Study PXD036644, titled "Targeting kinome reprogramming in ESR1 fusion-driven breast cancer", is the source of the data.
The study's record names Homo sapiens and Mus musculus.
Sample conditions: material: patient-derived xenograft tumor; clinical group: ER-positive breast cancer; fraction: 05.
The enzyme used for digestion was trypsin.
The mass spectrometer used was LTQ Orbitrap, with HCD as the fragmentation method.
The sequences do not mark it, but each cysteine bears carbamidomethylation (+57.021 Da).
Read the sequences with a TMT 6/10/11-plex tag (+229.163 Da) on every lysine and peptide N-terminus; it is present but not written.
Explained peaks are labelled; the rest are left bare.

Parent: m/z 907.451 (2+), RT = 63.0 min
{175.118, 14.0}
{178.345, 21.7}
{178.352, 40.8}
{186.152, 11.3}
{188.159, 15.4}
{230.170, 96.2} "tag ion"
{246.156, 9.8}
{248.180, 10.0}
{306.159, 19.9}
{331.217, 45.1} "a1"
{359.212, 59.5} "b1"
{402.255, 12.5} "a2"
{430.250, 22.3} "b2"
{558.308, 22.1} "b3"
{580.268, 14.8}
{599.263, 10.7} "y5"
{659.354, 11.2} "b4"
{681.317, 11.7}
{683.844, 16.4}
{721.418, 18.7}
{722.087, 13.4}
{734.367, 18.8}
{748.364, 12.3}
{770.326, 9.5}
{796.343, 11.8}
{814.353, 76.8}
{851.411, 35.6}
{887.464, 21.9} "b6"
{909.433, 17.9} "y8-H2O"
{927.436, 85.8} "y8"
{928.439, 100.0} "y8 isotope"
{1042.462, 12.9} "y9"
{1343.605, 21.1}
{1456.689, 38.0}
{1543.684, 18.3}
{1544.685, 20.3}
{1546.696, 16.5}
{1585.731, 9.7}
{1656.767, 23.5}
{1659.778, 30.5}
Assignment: EAQTLDSQIQETSI, carrying a sodium ion in place of a proton (+21.982 Da) at an undetermined site - highly likely, 90%
Protein: Microtubule-associated protein 4 (MAP4, P27816); Species: Homo sapiens